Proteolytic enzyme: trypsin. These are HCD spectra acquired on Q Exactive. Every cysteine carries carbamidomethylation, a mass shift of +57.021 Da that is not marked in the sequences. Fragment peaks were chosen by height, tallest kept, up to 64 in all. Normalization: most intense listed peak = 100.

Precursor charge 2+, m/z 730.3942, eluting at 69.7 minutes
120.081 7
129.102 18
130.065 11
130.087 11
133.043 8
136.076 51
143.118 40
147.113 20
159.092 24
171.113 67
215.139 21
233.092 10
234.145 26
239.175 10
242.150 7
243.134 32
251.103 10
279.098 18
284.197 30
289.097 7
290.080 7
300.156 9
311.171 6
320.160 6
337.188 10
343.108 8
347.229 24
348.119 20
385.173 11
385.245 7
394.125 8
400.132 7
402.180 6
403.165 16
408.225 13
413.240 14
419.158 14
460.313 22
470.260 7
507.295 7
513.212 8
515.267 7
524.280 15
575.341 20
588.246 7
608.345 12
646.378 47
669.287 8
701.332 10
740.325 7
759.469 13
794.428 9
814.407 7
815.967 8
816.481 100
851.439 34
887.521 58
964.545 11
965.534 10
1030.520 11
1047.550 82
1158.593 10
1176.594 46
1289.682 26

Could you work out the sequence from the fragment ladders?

For the precursor at m/z 730.3942 in charge state 2+, the neutral mass is 1458.774 Da.

y ions read from the C-terminal end; the starting point is water plus a proton (19.018):
y1 147.113: +128.095 = K
y2 234.145: +87.032 = S
y3 347.229: +113.084 = L/I
y4 460.313: +113.084 = L/I
y5 575.341: +115.028 = D
y6 646.378: +71.037 = A
y7 759.469: +113.091 = L/I
y8 816.481: +57.012 = G
y9 887.521: +71.040 = A
y10 1047.550: +160.029 = C(+57.02)
y11 1176.594: +129.044 = E
y12 1289.682: +113.088 = L/I
Gap between the last y ion and the whole peptide (MH+): 170.10 = a gap (could be A + V, or G + L/I, in either order)

Series: b; read from: N-terminus; start: a proton (1.007):
b2 171.113: +170.106 = a gap (could be A + V, or G + L/I, in either order)
b3 284.197: +113.084 = L/I
b4 413.240: +129.043 = E
b ion 701.332: +288.092 = a gap (could be C(+57.02) + Q, in either order)
b ion 814.407: +113.075 = L/I

Putting the steps together: [170.106]LECAGLADLLSK. This is not a full sequence. Read L as L or I.

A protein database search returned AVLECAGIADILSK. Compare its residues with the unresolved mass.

Gap 170.106 -> AV (170.106)
Whole peptide: calculated 1458.775 Da, measured 1458.774.

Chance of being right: 0.99
Fragment assignments:
ion	m/z
y8	816.481
y10	1047.550
b2	171.113
y9	887.521
y6	646.378
y11	1176.594
a2	143.118
internal-LE	243.134
b3	284.197
y12	1289.682
y2	234.145
y3	347.229
y4	460.313
internal-LE-CO	215.139
y5	575.341
y1	147.113
y1-H2O	129.102
internal-LEC	403.165
y10 2+	524.280
b4	413.240
y7	759.469
y1-NH3	130.087
y10-NH3	1030.520
y11-H2O	1158.593
b7	701.332
internal-IAD	300.156
immonium C(cam)	133.043
b8	814.407
internal-CAG	289.097
a4	385.245
internal-AGI	242.150
internal-EC	290.080
internal-CAGI	402.180